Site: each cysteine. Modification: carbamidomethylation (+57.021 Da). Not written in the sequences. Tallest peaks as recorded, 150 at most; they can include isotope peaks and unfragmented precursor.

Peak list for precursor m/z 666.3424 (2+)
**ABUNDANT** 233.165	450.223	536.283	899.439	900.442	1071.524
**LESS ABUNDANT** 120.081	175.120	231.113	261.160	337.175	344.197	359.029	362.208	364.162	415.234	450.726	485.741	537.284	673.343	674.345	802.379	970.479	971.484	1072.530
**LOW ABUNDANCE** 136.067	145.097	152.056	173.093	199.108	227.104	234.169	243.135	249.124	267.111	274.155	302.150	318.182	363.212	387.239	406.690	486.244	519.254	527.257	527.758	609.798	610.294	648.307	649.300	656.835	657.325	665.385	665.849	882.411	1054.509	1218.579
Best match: LFTAPEHPYTR
Confidence: very strong
Chemical formula: C62H90N16O17 | Theoretical neutral mass: 1330.6670 Da | Explained intensity: 91% | Cleavages seen: 8 of 10
Fragment assignments:
120.081  immonium F
145.097  internal TA-CO
173.093  internal TA
175.120  y1
199.108  internal PE-CO
227.104  internal PE
231.113  internal FT-H2O
233.165  a2
234.169  a2 M+1
249.124  internal FT
261.160  b2
267.111  internal EH
337.175  y5²⁺
344.197  b3-H2O
362.208  b3
363.212  b3 M+1
364.162  internal PEH
415.234  b4-H2O
450.223  y7²⁺
450.726  y7²⁺ M+1
485.741  y8²⁺
486.244  y8²⁺ M+1
519.254  y4-NH3
527.257  y9-H2O²⁺
527.758  y9-H2O²⁺ M+1
536.283  y4
537.284  y4 M+1
609.798  y10²⁺
673.343  y5
674.345  y5 M+1
802.379  y6
882.411  y7-NH3
899.439  y7
900.442  y7 M+1
970.479  y8
971.484  y8 M+1
1071.524  y9
1072.530  y9 M+1

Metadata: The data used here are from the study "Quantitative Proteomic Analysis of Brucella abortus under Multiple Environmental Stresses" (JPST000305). Organism(s): Brucella abortus. Sample conditions: strain: 104-M; material: cells. The proteins underwent trypsin digestion. Measured on Q Exactive.